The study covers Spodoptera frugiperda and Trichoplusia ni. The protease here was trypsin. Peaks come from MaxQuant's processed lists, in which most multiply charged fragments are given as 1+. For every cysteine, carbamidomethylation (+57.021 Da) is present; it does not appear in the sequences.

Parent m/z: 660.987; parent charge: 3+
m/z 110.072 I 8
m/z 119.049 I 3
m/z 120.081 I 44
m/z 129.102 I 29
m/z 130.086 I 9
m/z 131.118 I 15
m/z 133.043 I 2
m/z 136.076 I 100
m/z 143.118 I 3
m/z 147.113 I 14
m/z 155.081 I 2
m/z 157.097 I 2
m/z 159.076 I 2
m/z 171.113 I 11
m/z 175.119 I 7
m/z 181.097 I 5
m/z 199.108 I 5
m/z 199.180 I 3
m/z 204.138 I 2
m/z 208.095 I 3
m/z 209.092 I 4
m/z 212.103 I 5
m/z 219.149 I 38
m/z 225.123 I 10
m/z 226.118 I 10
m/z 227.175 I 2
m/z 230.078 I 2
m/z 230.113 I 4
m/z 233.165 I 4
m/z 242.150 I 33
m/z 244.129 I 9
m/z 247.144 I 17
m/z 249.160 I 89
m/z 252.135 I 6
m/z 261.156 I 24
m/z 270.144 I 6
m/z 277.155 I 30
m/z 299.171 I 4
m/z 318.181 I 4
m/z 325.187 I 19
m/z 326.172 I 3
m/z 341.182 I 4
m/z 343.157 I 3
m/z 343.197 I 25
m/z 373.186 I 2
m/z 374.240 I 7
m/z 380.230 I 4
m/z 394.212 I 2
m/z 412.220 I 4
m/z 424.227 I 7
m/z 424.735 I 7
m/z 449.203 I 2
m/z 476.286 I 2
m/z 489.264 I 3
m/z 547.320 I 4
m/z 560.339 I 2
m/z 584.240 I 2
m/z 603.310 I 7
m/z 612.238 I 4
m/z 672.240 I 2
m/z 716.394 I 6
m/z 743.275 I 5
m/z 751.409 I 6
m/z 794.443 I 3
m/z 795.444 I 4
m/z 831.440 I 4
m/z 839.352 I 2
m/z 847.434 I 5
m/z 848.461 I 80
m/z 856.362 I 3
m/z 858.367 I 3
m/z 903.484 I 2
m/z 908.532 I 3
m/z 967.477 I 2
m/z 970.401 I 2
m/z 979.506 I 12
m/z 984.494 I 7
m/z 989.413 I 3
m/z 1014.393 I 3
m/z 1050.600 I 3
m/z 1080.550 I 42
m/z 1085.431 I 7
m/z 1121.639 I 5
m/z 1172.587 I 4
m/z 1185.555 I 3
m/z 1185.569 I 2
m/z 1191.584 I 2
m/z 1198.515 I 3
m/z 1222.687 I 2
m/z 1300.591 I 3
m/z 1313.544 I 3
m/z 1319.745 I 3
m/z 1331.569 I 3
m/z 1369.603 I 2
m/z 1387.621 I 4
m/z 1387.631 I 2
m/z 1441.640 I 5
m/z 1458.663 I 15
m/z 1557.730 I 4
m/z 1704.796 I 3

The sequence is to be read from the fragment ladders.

The precursor is at m/z 660.987, its charge is 3+, and its neutral mass is 1979.939 Da.

y series, read from the C-terminus, starting from water plus a proton (19.018):
y1 147.113: +128.095 = K
y2 261.156: +114.043 = N
y3 374.240: +113.084 = L/I
y4 489.264: +115.024 = D
y5 603.310: +114.046 = N
y6 716.394: +113.084 = L/I
y7 847.434: +131.040 = M
y8 984.494: +137.060 = H
y10 1185.569: +201.075 = possibly N + S (order not shown)
y11 1300.591: +115.022 = D
y12 1387.631: +87.040 = S
y13 1458.663: +71.032 = A
y14 1557.730: +99.067 = V
y15 1704.796: +147.066 = F
From the last y ion to the whole peptide (MH+): 276.15 = possibly L/I + Y (order not shown)

Stepping through the b ions from the N-terminus, beginning from a proton (1.007):
b2 277.155: +276.148 = possibly L/I + Y (order not shown)
b3 424.227: +147.072 = F

Result: <gap 276.148>FVASD<gap 201.075>HMLNDLNK, incomplete where a mass is shown. I and L are not distinguished.

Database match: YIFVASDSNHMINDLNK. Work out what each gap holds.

YI weighs 276.147, for the gap of 276.148.
SN weighs 201.075, for the gap of 201.075.
Its calculated mass is 1979.941 Da, and the precursor gives 1979.939.

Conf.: 0.99
Fragment assignments: H immonium 110.07; F immonium 120.08; y1-H2O 129.10; y1-NH3 130.09; Y immonium 136.08; internal VA-CO 143.12; y1 147.11; internal AS 159.08; internal VA 171.11; internal FV-CO 219.15; internal ND 230.08; y2-NH3 244.13; internal FV 247.14; a2 249.16; y2 261.16; b2 277.16; internal FVA 318.18; y3 374.24; b3 424.23; y4 489.26; y5 603.31; y6 716.39; y7 847.43; y8 984.49; y10 1185.57; y11 1300.59; y12 1387.63; y13-NH3 1441.64; y13 1458.66; y14 1557.73; y15 1704.80